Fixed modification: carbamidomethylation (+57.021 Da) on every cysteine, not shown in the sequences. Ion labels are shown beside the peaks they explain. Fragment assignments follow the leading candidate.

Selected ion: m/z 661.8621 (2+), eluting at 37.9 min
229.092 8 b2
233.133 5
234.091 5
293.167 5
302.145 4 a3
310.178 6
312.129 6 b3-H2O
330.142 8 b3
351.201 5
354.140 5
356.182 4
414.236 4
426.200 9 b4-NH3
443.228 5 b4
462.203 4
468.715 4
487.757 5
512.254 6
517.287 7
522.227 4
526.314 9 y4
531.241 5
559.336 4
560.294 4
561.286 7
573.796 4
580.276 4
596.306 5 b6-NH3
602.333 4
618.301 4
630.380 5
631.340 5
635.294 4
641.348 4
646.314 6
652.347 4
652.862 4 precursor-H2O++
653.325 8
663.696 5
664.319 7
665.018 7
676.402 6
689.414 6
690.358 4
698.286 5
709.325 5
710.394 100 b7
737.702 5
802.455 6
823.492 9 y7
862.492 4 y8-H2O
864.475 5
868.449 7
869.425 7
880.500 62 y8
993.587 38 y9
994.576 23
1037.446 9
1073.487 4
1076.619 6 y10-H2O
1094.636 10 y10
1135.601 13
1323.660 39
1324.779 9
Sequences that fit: {"NNTLGLPSLHTR": "99%"}
Modifications: none
Elemental formula: C56H95N19O18
Bonds covered: 6 of 11
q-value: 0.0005
Protein match: Glycosyltransferase family 28 N-terminal domain-containing protein (XAT740_LOCUS32253, A0A815IG95)
Protein positions: 203-214

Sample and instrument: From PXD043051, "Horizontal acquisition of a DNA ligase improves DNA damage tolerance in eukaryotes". Sample: Adineta vaga. Peptides were produced with trypsin as the protease. Spectrometer: timsTOF Pro.